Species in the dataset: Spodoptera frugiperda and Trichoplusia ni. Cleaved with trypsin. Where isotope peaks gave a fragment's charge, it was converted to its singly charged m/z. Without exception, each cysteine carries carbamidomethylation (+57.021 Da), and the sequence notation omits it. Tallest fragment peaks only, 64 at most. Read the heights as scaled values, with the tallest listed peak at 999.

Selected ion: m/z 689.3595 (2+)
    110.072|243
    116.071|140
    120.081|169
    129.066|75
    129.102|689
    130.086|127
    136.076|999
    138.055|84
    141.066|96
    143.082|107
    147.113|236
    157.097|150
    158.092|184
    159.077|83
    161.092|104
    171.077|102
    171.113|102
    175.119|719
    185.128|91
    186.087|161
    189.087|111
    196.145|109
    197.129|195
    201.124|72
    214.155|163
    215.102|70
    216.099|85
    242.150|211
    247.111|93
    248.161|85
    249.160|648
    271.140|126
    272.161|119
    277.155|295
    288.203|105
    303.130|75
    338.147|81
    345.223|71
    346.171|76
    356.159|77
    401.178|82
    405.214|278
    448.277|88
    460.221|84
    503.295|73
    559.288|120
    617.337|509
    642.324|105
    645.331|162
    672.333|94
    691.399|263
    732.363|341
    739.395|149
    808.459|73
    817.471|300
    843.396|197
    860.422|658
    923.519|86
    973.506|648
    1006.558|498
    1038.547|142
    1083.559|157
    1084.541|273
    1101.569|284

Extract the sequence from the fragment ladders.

The precursor is at m/z 689.3595, its charge is 2+, and its neutral mass is 1376.704 Da.

In the y series, reading runs from the C-terminus and begins at water plus a proton (19.018):
y1 175.119: +156.101 = R
y2 288.203: +113.084 = L/I
y3 345.223: +57.020 = G
y5 503.295: +158.072 = a gap, perhaps A + S, or G + T
y6 617.337: +114.042 = N
y7 732.363: +115.026 = D
y8 860.422: +128.059 = Q
y9 973.506: +113.084 = L/I
y10 1101.569: +128.063 = Q
The last y ion falls 276.14 short of MH+, which corresponds to a gap, perhaps L/I + Y

b series, read from the N-terminus, starting from a proton (1.007):
b2 277.155: +276.148 = a gap, perhaps L/I + Y
b3 405.214: +128.059 = Q

Partial sequence: [gap 276.148]QLQDN[gap 158.072]GLR. L stands for leucine or isoleucine, which have the same mass.

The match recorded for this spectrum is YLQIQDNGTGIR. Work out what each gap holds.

276.148 Da is YL, whose residues add up to 276.147.
158.072 Da is GT, whose residues add up to 158.069.
Whole peptide: calculated 1376.705 Da, measured 1376.704.

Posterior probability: 0.99
Peak annotations: 136.076 Imm-Y | 141.066 int. GT-H2O | 158.092 y1-NH3 | 159.077 int. GT | 171.113 int. GI | 175.119 y1 | 214.155 int. LQ-CO | 216.099 int. GTG | 242.150 int. LQ | 249.160 a2 | 272.161 int. TGI | 277.155 b2 | 288.203 y2 | 345.223 y3 | 405.214 b3 | 503.295 y5 | 617.337 y6 | 732.363 y7 | 843.396 y8-NH3 | 860.422 y8 | 973.506 y9 | 1083.559 y10-H2O | 1084.541 y10-NH3 | 1101.569 y10